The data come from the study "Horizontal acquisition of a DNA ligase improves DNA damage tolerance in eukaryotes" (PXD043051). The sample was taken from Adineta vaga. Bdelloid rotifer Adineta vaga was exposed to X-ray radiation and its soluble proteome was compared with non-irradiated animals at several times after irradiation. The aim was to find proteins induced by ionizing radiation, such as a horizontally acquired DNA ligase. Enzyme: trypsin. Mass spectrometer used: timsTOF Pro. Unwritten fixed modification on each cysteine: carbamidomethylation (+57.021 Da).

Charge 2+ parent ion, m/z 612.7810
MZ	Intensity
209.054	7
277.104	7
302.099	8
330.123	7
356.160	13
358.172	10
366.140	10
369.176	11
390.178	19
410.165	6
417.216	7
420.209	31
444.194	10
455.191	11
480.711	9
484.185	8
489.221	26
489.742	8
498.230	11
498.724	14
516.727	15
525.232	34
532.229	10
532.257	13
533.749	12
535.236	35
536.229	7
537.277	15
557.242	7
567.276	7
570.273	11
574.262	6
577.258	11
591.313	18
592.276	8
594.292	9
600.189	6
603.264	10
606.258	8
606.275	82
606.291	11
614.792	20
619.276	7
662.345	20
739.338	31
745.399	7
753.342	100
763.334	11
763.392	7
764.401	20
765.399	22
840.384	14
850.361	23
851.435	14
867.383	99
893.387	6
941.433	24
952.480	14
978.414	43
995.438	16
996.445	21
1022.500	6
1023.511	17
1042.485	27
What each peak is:
302.099  internal-AN[Deamidated]D
358.172  b4+
390.178  internal-QNF
420.209  y4+
455.191  b5-NH3+
489.221  y9-H2O++
498.230  y9++
525.232  y10-NH3++
533.749  y10++
535.236  y5+
577.258  y11++
606.275  y6+
619.276  b6+
753.342  y7+
850.361  y8-NH3+
867.383  y8+
978.414  y9-NH3+
995.438  y9+
Potential peptides:
1. ASAQNFAN[Deamidated]DASK	98%
Modified residues: deamidation on N8 | Precursor mass error: +4.6 ppm | Cleavages seen: 8 of 11 | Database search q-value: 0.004 | From protein: Lea1-C (D4NWE1) | Position in protein: 95-106 | Order not shown by the fragments: D9-K12